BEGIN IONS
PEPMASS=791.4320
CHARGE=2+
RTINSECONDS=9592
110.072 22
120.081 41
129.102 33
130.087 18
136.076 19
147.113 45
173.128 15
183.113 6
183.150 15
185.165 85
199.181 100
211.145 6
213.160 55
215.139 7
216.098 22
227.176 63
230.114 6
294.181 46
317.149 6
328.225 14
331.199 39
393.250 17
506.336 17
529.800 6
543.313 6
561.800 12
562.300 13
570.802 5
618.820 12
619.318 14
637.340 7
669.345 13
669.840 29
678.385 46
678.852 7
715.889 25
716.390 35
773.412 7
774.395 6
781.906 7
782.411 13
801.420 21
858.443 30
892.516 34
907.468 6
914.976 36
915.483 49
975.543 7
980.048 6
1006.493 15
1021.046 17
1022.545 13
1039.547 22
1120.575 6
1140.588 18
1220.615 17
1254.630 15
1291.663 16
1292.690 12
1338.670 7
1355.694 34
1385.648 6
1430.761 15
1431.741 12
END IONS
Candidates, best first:
- IITNTM(ox)TLGDIVFK [99%]
Modified residues: oxidation on M6
Chemical formula: C71H120N16O22S
Calculated monoisotopic mass: 1580.8484 Da
Precursor error: +0.7 ppm
Explained intensity: 62%
Bonds covered: 10 of 13
Species: Homo sapiens
Precursor neutral mass: 1580.849 Da
Order not shown by the fragments: T7-L8, G9-D10
Labelled peaks: a2 at 199.181, internal IV-CO at 185.165, b2 at 227.176, internal IV at 213.160, y6 at 678.385, y2 at 294.181, y1 at 147.113, imm F at 120.081, y12 at 1355.694, y8 at 892.516, y1-H2O at 129.102, y12-NH3++ at 669.840, y9 at 1039.547, internal TN at 216.098, y10 at 1140.588, y1-NH3 at 130.087, y3 at 393.250, y4 at 506.336, y11 at 1254.630, y11-NH3++ at 619.318, b3 at 328.225, y12-H2O++ at 669.345, y10-H2O++ isotope at 562.300, y11-H2O++ at 618.820, y10-H2O++ at 561.800, internal IT at 215.139, y12-NH3 at 1338.670, b5 at 543.313, internal TNT at 317.149, y10++ at 570.802

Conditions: Sample from Homo sapiens. Experimental condition: method: Q Exactive, LC-MS/MS. Fragmentation | HCD.